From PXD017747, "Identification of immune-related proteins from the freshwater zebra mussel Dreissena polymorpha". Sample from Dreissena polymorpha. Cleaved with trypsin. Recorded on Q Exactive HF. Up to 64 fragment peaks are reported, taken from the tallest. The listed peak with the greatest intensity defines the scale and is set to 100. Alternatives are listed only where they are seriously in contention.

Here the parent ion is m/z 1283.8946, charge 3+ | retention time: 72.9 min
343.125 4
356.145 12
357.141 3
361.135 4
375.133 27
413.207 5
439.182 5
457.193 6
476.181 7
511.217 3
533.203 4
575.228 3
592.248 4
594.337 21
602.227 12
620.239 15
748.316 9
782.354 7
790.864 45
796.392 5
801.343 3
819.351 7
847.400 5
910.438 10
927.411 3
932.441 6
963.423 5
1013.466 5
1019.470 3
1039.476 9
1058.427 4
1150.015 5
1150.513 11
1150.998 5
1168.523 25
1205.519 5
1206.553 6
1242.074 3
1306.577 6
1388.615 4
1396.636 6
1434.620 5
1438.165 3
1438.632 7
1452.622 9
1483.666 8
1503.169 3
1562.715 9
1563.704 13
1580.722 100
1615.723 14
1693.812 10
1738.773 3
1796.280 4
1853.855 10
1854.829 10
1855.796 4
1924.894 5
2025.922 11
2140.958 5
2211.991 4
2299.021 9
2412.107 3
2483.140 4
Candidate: C[+57.0215]VDTGSPEETYQALSADTAC[+57.0215]IPSLDEENSDRYQK
Estimated confidence: confident
Alternative assignments: none
Modified residues: carbamidomethylation on C1 and carbamidomethylation on C20
Chemical formula: C158H245N43O65S2
Calculated monoisotopic mass: 3848.6629 Da
Precursor error: -0.2 ppm
Explained intensity: 80%
Backbone bonds with an ion: 22 of 33
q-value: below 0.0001
Species: Dreissena polymorpha
Precursor neutral mass: 3848.662 Da
Stretches of unproven order: C1-D3, P7-E9, T10-Q12, L24-D25, S29-D30, R31-K34
Peak annotations: 356.145: PEE internal; 361.135: DTGS internal; 375.133: b(3); 413.207: PSLD internal; 457.193: PEET internal; 476.181: b(4); 533.203: b(5); 594.337: y(4); 602.227: b(6)-H2O; 620.239: b(6); 748.316: PEETYQ internal; 782.354: y(13)-NH3++; 790.864: y(13)++; 796.392: y(6); 847.400: y(14)++; 910.438: y(7); 927.411: y(15)++; 1013.466: y(17)++; 1039.476: y(8); 1150.015: y(20)++; 1150.513: y(9)-H2O; 1168.523: y(9); 1206.553: y(21)++; 1242.074: y(22)++; 1396.636: y(11); 1438.165: y(25)++; 1483.666: y(12); 1562.715: y(13)-H2O; 1563.704: y(13)-NH3; 1580.722: y(13); 1615.723: y(28)++; 1693.812: y(14); 1853.855: y(15); 1924.894: y(16); 2025.922: y(17); 2140.958: y(18); 2211.991: y(19); 2299.021: y(20); 2412.107: y(21); 2483.140: y(22)